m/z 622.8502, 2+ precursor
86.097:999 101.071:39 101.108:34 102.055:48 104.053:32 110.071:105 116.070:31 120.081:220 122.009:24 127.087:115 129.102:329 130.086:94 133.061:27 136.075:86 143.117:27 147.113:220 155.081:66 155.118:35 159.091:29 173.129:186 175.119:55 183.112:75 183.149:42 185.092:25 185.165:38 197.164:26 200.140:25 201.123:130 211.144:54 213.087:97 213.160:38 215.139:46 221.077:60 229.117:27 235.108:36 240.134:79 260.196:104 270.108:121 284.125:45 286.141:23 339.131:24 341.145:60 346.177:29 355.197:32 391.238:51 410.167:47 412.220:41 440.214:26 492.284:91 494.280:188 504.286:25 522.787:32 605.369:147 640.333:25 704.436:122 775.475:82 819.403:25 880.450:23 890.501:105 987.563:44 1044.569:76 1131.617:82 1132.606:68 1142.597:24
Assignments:
Imm-L/I: 86.097
y1-H2O: 129.102
y1: 147.113
y9++: 494.280
a2: 173.129
y5: 605.369
b2: 201.123
y6: 704.436
internal GPD: 270.108
internal GP-CO: 127.087
y8: 890.501
y2: 260.196
internal PD: 213.087
y1-NH3: 130.086
y4: 492.284
y7: 775.475
y11: 1131.617
b3-H2O: 240.134
y10: 1044.569
b2-H2O: 183.112
internal GP: 155.081
internal GPDA: 341.145
y3: 391.238
internal LT: 215.139
internal PDA: 284.125
y9: 987.563
internal VL-CO: 185.165
internal VL: 213.160
Imm-K: 101.108
Imm-M: 104.053
y10++: 522.787
b4: 355.197
internal LTM: 346.177
internal PD-CO: 185.092
b7: 640.333
internal DAV: 286.141
Sequence: LSGPDAVLTMLK
Confidence: firm
Monoisotopic mass: 1243.6846 Da; Error: +1.0 ppm; Cleavages seen: 11 of 11; Source protein: Alpha,alpha-trehalose-phosphate synthase [UDP-forming] A-like (LOC108251997, A0A1S4E7L2); Protein positions: 540-551; Protein's organism: Diaphorina citri

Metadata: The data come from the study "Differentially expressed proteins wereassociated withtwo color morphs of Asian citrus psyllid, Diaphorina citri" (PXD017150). The material is from Diaphorina citri. Protease for the digest: trypsin. Which instrument? Q Exactive.